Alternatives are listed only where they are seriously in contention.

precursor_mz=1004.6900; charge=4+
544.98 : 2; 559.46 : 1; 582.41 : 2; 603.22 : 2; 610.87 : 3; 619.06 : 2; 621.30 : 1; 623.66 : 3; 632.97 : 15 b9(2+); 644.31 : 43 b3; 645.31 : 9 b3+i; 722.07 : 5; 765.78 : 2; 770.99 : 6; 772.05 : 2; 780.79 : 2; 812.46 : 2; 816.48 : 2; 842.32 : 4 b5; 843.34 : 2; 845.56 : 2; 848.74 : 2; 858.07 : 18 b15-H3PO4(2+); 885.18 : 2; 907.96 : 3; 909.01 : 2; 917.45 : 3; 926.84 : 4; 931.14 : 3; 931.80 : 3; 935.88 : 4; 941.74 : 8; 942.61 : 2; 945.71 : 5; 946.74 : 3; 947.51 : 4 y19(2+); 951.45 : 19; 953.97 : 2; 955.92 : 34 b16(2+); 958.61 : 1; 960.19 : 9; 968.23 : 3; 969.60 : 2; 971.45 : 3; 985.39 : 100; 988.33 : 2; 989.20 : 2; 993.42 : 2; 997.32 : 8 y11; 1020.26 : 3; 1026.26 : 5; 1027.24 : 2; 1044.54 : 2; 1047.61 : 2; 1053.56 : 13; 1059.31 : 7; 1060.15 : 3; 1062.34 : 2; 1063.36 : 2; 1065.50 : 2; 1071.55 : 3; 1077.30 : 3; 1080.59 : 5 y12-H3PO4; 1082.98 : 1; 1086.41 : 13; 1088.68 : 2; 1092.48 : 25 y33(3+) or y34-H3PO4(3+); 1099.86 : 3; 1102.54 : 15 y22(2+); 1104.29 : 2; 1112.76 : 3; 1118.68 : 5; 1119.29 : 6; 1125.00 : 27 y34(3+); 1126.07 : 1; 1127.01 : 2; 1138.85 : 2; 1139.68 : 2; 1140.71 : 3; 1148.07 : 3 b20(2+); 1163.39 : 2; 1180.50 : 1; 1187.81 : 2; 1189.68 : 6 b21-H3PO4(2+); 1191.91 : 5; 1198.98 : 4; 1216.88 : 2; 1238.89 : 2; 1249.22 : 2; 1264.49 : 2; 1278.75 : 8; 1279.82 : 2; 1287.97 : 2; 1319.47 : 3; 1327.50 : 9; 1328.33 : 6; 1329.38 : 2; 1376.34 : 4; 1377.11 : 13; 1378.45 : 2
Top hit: (tmt)-IWDPTPSHTPAGAAT(ph)PGRGDT(ph)PGHAT(ph)PGHGGATSSAR [45%]; (tmt)-IWDPTPSHTPAGAAT(ph)PGRGDT(ph)PGHATPGHGGATSS(ph)AR [15%]; (tmt)-IWDPTPSHTPAGAAT(ph)PGRGDT(ph)PGHATPGHGGATS(ph)SAR [15%]; (tmt)-IWDPTPSHTPAGAAT(ph)PGRGDT(ph)PGHATPGHGGAT(ph)SSAR [5%]; other [20%]
The peaks do not settle the modification site.
Precursor neutral mass: 4014.731 Da

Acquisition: This sample is of Homo sapiens origin. The sample: strain: HEK293T; material: cells; extract: phosphopeptide enrichment (Fe-NTA); fraction: 5. The peptides come from proteins digested with trypsin. Instrument: Orbitrap Fusion Lumos, CID. The fragment scans are low resolution (about ±0.5 m/z).